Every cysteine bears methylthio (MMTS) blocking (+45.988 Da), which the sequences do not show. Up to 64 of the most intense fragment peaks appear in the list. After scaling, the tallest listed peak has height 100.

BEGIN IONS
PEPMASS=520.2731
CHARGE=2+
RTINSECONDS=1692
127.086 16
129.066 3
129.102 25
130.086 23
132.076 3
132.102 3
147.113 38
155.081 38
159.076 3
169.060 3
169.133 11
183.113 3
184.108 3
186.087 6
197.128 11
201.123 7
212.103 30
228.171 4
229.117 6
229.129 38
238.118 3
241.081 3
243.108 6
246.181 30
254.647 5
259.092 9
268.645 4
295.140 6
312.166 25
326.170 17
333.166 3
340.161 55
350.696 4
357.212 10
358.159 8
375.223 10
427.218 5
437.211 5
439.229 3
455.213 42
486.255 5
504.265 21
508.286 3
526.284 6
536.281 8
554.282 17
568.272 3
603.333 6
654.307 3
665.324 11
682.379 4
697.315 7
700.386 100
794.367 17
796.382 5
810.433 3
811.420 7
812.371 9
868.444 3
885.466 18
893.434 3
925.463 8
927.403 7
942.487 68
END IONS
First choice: PGGQPVEEVK - 0.99
PTMs: none | Backbone bonds with an ion: 9 of 9 | From protein: CTLH domain-containing protein (AXG93_392s1340, A0A176WRY7) | Location: 316-325 | Residues whose order the peaks leave open: none
Identified fragments:
mz,ion
147.113,y1 +K
246.181,y2 +V
375.223,y3 +E
504.265,y4 +E
603.333,y5 +V
700.386,y6 +P
350.696,y6++
885.466,y8 +GQ
942.487,y9 +G
155.081,b2 +PG
212.103,b3 +G
340.161,b4 +Q
437.211,b5 +P
536.281,b6 +V
665.324,b7 +E
794.367,b8 +E
893.434,b9 +V
129.102,y1-H2O
130.086,y1-NH3
228.171,y2-H2O
357.212,y3-H2O
486.255,y4-H2O
682.379,y6-H2O
810.433,y7-H2O
811.420,y7-NH3
868.444,y8-NH3
925.463,y9-NH3
127.086,a2
184.108,a3
312.166,a4
508.286,a6
169.133,internal-PV-CO
186.087,internal-GQ
197.128,internal-PV
201.123,internal-VE-CO
229.117,internal-VE
241.081,internal-EE-H2O
243.108,internal-GGQ
259.092,internal-EE
326.170,internal-PVE
358.159,internal-VEE
455.213,internal-PVEE
554.282,internal-PVEEV

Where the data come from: Biological source: Marchantia polymorpha. Proteins were subjected to digestion with trypsin. The measurements used Orbitrap Exploris 480 as the mass spectrometer and HCD for fragmentation.